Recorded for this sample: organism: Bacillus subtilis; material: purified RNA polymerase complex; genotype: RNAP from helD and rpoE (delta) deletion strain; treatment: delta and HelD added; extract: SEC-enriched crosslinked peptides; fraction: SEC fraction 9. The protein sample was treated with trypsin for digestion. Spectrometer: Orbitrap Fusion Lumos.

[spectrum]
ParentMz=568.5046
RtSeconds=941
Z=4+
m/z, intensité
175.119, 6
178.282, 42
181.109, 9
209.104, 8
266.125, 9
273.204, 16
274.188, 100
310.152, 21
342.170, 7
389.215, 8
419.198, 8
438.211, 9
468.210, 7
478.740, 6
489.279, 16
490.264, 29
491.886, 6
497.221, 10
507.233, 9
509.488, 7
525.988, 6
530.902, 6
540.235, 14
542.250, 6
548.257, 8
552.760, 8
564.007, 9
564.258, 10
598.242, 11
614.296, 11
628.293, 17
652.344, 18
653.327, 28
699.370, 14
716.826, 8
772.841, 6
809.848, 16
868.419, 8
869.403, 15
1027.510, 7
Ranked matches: {"TAHQC(cam)IQAHAHM(ox)SEYTDVR": "very high"}
Elemental formula: C93H143N31O32S2; Calculated mass: 2269.9957 Da; Bond coverage: 12 of 18; Stretches of unproven order: T1-H3, I6-Q7, A8-H11
What each peak is:
175.119,y1
274.188,y2
389.215,y3
490.264,y4
653.327,y5
869.403,y7
716.826,y12++
310.152,b3
438.211,b4
598.242,b5
628.293,b11++
419.198,b11+++
468.210,b12+++
497.221,b13+++
809.848,b14++
540.235,b14+++
564.007,parent-H2O++++
181.109,AH-CO internal
209.104,AH internal
266.125,HQ internal
564.258,parent-H2O++++ iso1